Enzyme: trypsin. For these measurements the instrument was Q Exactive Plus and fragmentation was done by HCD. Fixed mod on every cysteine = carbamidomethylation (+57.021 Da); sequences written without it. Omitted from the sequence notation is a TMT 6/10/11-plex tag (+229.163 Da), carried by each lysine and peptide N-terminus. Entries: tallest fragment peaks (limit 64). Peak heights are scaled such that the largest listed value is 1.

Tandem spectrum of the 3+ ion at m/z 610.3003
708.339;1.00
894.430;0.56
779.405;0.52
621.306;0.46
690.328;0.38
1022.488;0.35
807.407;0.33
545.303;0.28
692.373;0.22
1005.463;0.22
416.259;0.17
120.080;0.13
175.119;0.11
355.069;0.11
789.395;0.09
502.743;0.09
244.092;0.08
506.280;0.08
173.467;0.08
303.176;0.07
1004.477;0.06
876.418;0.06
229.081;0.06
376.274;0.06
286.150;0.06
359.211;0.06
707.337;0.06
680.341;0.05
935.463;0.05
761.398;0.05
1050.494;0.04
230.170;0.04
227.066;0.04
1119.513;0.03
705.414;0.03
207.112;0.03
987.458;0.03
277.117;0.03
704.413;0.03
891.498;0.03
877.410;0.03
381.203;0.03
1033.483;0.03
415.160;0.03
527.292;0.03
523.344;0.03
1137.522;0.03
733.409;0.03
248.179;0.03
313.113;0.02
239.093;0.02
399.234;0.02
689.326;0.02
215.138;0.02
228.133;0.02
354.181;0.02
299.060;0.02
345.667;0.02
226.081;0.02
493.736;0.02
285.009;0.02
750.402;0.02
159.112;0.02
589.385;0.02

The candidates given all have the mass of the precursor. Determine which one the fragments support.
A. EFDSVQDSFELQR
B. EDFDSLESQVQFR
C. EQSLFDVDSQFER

It's A: EFDSVQDSFELQR. The b and y ions that match come to 16 for A, 3 for B and 2 for C.

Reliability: confident
Peak identities:
708.339	b4
894.430	y7
779.405	y6
621.306	b3
690.328	b4-H2O
1022.488	y8
807.407	b5
545.303	y4
692.373	y5
1005.463	y8-NH3
416.259	y3
120.080	Imm-F
175.119	y1
789.395	b5-H2O
502.743	y8-H2O 2+
244.092	QD internal
506.280	b2
303.176	y2
1004.477	y8-H2O
876.418	y7-H2O
286.150	y2-NH3
359.211	b1
680.341	a4
935.463	b6
761.398	y6-H2O
1050.494	b7
230.170	intact tag
1119.513	b8-H2O
277.117	FE internal
877.410	y7-NH3
381.203	y6-H2O 2+
527.292	y4-H2O
1137.522	b8
399.234	y3-NH3
228.133	VQ internal